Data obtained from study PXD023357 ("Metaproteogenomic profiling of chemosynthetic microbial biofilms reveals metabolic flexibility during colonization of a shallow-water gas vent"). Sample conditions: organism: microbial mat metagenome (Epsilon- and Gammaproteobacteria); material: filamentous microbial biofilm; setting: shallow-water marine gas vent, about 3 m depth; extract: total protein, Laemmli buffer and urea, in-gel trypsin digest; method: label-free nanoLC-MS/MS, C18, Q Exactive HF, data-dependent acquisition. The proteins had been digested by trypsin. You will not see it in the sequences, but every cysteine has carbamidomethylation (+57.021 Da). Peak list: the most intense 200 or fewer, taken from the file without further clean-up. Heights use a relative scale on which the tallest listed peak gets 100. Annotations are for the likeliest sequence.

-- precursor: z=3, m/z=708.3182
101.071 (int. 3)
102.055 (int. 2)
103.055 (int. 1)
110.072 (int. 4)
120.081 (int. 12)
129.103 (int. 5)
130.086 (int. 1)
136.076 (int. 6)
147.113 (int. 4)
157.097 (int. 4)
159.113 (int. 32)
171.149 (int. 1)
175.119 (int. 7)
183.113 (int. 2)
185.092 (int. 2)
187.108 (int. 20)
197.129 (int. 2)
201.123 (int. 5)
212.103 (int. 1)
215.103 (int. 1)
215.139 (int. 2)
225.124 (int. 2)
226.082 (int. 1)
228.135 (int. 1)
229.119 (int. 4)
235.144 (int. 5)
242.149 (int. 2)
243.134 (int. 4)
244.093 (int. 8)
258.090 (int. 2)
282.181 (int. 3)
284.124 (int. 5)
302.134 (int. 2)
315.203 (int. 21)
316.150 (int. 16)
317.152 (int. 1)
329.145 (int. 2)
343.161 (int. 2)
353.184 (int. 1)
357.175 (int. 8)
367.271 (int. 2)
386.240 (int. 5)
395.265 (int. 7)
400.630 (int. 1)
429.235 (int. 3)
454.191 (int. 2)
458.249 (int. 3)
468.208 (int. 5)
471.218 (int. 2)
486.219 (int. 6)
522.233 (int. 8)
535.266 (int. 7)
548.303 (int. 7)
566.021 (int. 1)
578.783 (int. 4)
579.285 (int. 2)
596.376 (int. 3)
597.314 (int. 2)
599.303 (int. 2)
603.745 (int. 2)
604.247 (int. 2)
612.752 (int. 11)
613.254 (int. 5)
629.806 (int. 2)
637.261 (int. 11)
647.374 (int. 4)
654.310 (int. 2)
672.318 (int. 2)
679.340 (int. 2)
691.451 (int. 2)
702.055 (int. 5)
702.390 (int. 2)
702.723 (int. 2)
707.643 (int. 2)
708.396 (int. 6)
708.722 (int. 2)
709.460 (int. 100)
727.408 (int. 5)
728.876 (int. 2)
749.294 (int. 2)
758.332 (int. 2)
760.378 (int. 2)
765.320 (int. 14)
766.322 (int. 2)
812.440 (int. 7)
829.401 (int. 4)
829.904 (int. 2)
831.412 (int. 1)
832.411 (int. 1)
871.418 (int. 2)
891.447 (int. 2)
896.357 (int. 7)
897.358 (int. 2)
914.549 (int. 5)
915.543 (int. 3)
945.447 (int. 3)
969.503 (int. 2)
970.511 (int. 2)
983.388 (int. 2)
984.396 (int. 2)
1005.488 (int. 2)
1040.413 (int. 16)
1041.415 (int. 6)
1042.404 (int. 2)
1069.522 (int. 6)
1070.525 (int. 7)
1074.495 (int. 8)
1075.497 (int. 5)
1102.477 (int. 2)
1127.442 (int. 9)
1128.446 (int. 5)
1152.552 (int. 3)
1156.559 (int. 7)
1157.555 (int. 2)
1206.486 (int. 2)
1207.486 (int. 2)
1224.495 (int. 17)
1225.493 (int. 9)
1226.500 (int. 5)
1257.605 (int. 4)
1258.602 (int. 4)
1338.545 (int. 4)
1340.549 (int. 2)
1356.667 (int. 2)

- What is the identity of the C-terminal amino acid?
  R (arginine).

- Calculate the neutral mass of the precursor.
  That works out to 2121.933 Da: (m/z − 1.00728) × 3.

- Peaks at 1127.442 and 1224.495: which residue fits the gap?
  The residue matching the gap of 97.053 is proline (P), residue mass 97.053.

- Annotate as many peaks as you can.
  immonium Q at 101.071; immonium E at 102.055; a2 at 159.113; y1 at 175.119; b2 at 187.108; b3 at 316.150; b3 M+1 at 317.152; PSGS internal at 329.145; DIN internal at 343.161; IQD internal at 357.175; b4 at 429.235; QDIN internal at 471.218; EIQD internal at 486.219; y4 at 522.233; y11-H2O++ at 603.745; y11-H2O++ M+1 at 604.247; y11++ at 612.752; y11++ M+1 at 613.254; y5 at 637.261; b6-H2O at 654.310; b6 at 672.318; y6 at 765.320; y6 M+1 at 766.322; y7 at 896.357; y7 M+1 at 897.358; y8 at 983.388; y8 M+1 at 984.396; y9 at 1040.413; y9 M+1 at 1041.415; y10 at 1127.442; y10 M+1 at 1128.446; y11-H2O at 1206.486; y11-H2O M+1 at 1207.486; y11 at 1224.495; y11 M+1 at 1225.493; y11 M+2 at 1226.500; y12 at 1338.545

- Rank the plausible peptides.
  SVEIQDINPSGSMQDSMER [near certain, 99%]

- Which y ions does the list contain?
  y1, y4, y5, y6, y7, y8, y9, y10, y11 and y12.